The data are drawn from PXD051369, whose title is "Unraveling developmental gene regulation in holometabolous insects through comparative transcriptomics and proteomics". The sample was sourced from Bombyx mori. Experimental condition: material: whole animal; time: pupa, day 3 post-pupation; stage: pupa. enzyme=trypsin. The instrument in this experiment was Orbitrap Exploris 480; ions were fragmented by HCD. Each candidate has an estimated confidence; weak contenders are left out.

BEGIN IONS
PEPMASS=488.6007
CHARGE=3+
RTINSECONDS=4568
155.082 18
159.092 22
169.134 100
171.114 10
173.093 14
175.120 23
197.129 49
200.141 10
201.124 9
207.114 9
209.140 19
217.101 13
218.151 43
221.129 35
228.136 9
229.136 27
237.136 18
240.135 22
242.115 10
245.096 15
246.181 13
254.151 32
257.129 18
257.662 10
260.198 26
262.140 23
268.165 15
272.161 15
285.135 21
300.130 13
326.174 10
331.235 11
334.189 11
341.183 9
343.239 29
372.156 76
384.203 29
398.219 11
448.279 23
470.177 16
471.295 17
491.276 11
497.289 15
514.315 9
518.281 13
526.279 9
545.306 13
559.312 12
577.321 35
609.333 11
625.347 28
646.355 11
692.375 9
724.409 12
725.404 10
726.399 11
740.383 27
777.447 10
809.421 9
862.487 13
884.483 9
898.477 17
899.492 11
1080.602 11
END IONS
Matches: {"VFHLQVYESTLK": "99%"}
Chemical formula: C69H106N16O19
Mass error: -1.2 ppm
Bonds covered: 8 of 11
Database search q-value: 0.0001
Measured neutral mass: 1462.780 Da
Stretches of unproven order: V1-F2, S9-T10, L11-K12
Ions assigned: 577.321 y5, 343.239 y3-18, 384.203 b3, 625.347 b5, 740.383 y6, 229.136 b2-18, 260.198 y2, 448.279 y4, 497.289 b4, 724.409 b6, 559.312 y5-18, 609.333 y10^2, 398.219 internal-FHL, 1080.602 y9, 526.279 internal-FHLQ